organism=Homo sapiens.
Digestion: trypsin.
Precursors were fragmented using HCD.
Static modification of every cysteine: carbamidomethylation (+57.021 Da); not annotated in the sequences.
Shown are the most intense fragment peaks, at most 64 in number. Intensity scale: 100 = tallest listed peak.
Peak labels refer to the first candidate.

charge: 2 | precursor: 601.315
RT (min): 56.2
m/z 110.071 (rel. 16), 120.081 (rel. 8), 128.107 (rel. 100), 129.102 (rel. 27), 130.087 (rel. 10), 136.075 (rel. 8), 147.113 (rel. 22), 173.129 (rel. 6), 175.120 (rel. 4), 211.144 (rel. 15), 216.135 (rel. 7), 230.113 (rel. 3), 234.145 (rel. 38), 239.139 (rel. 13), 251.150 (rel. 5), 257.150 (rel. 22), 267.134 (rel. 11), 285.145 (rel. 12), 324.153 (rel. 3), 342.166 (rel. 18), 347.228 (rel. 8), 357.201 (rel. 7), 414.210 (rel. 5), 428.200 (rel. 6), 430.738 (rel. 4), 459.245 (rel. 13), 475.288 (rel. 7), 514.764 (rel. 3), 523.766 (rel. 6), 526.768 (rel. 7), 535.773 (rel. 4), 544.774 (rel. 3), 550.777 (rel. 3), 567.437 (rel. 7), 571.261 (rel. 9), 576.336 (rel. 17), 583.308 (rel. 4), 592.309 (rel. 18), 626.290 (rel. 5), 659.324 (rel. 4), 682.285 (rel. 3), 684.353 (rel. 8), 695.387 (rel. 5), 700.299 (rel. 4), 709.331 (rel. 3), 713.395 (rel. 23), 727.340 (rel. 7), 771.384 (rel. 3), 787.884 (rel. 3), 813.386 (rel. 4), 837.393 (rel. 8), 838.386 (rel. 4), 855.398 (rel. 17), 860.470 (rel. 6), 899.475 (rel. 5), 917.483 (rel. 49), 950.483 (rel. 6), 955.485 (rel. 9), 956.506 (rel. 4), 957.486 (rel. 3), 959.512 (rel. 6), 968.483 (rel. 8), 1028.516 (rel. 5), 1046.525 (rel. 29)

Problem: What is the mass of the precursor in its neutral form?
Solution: 1200.615 Da; that is (m/z − 1.00728) times 2.

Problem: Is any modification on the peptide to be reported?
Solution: Yes, it is modified: acetylation on the N-terminus.

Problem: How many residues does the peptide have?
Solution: Length: 10 residues.

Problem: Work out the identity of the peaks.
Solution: y1 +K at 147.113, y2 +S at 234.145, y3 +I at 347.228, y4 +Q at 475.288, y5 +T at 576.336, y6 +H at 713.395, y6^2 at 357.201, y7 +F at 860.470, y7^2 at 430.738, y8 +G at 917.483, y8^2 at 459.245, y9 +E at 1046.525, y9^2 at 523.766, b2 +[Acetyl]-LE at 285.145, b3 +G at 342.166, b5 +FH at 626.290, b6 +T at 727.340, b7 +Q at 855.398, b7^2 at 428.200, b8 +I at 968.483, y1-H2O at 129.102, y1-NH3 at 130.087, y2-H2O at 216.135, y6-H2O at 695.387, y8-H2O at 899.475, y9-H2O at 1028.516, y9-H2O^2 at 514.764, b2-H2O at 267.134, b3-H2O at 324.153, b6-H2O at 709.331, b7-H2O at 837.393, a1 at 128.107, a2 at 257.150, parent-H2O^2 at 592.309, int(TQ) at 230.113, H immonium at 110.071, F immonium at 120.081

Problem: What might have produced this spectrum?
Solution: [Acetyl]-LEGFHTQISK 0.99